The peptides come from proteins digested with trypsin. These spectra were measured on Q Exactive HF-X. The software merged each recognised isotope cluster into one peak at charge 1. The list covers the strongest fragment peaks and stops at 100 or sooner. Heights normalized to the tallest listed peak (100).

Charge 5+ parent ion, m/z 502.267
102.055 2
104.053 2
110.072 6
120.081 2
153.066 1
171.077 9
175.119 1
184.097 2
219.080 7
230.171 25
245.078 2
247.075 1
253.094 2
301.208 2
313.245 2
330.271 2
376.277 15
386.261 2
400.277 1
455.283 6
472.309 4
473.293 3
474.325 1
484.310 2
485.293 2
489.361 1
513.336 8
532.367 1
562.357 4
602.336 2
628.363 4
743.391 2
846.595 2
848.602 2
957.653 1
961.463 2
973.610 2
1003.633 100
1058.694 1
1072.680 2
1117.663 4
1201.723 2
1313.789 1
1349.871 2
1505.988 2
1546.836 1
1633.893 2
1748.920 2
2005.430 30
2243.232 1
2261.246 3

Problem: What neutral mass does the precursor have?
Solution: The expression (m/z − 1.00728) × 5 evaluates to 2506.299 Da.

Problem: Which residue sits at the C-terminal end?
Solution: K, that is, lysine.

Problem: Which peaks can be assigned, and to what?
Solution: 102.055 -> imm. E, 104.053 -> imm. M, 110.072 -> imm. H, 219.080 -> a(2), 230.171 -> cleaved tag, 247.075 -> b(2), 376.277 -> y(1), 513.336 -> y(2), 628.363 -> y(3), 743.391 -> y(4), 961.463 -> y(6), 1633.893 -> b(10), 2243.232 -> y(13)-H2O, 2261.246 -> y(13)

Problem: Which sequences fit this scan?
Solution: DMDELK(tmt)K(tmt)EVSMDDHK(tmt)
Confidence in the match: confident

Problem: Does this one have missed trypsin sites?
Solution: The number of missed sites is 2: after K6 and K7.

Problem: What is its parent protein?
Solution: Sodium/potassium-transporting ATPase subunit alpha-1 (ATP1A1, P05023), residues 31 to 45.